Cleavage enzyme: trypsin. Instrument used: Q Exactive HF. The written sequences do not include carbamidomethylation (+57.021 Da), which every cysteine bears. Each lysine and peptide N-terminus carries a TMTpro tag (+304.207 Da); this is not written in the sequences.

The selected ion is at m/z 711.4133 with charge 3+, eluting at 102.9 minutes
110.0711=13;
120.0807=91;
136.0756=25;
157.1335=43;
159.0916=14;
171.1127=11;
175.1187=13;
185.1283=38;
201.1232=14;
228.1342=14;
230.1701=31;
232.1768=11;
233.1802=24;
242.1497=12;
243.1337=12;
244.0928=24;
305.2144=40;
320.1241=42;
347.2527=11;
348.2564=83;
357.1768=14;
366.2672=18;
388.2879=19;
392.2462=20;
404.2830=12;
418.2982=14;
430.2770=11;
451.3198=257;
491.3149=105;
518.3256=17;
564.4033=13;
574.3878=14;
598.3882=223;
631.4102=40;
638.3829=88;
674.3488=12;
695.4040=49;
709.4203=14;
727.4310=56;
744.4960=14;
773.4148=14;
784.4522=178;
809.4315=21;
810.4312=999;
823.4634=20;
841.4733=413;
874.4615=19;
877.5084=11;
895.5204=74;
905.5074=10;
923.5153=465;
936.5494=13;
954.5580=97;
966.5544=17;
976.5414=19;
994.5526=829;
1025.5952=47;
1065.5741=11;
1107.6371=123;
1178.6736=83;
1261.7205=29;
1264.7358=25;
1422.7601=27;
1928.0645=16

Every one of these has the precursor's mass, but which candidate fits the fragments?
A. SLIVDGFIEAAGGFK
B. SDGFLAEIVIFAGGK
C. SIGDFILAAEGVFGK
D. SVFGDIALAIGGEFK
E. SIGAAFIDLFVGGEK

D, sequence SVFGDIALAIGGEFK.

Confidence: 0.99
Labelled peaks:
120.0807  immonium F
157.1335  int(IA-28)
171.1127  int(IG)
185.1283  int(IA)
228.1342  int(IGG)
242.1497  int(AIG)
244.0928  int(GGE)
305.2144  whole tag
320.1241  int(FGD)
357.1768  int(GDIA)
392.2462  b1
451.3198  y1
491.3149  b2
598.3882  y2
638.3829  b3
695.4040  b4
709.4203  y3-18
727.4310  y3
784.4522  y4
810.4312  b5
823.4634  y5-18
841.4733  y5
895.5204  a6
905.5074  b6-18
923.5153  b6
936.5494  y6-18
954.5580  y6
966.5544  a7
976.5414  b7-18
994.5526  b7
1025.5952  y7
1107.6371  b8
1178.6736  b9